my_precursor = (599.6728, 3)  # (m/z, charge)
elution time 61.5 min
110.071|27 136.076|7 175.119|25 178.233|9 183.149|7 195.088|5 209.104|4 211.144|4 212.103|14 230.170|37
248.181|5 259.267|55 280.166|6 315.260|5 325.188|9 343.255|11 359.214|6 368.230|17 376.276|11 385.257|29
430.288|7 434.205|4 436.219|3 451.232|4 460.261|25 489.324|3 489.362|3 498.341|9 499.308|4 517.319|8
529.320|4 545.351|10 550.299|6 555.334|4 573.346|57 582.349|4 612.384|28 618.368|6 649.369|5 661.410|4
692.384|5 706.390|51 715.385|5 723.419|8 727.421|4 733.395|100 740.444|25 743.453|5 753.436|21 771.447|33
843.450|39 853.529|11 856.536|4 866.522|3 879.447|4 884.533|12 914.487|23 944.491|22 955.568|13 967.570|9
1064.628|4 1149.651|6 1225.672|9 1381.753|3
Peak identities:
| m/z | ion |
|---|---|
| 175.119 | y1 |
| 385.257 | y3 |
| 498.341 | y4 |
| 612.384 | y5 |
| 740.444 | y6 |
| 853.529 | y7 |
| 967.570 | y8 |
| 1064.628 | y9 |
| 343.255 | b1 |
| 430.288 | b2 |
| 517.319 | b3 |
| 618.368 | b4 |
| 733.395 | b5 |
| 944.491 | b7 |
| 368.230 | y3-NH3 |
| 723.419 | y6-NH3 |
| 499.308 | b3-H2O |
| 715.385 | b5-H2O |
| 315.260 | a1 |
| 489.324 | a3 |
| 325.188 | internal-PNL |
| 230.170 | whole tag |
Sequence: [TMT6plex]-LSSTDPNLQNIPIR
Confidence: 0.99
Runners-up: none found
Mods: a TMT 6/10/11-plex tag on the N-terminus | Chemical formula: C75[13C]4H134N21[15N]O25 | Monoisotopic mass: 1795.9995 Da | Order not shown by the fragments: P12-I13

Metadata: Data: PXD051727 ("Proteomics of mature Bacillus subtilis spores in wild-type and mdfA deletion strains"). Species sampled: Bacillus subtilis PY79. Sample conditions: strain: PY79; material: mature spores; extract: high pH reversed-phase peptide fraction; fraction: 4. Peptides were generated by digestion with trypsin. Run on Orbitrap Fusion.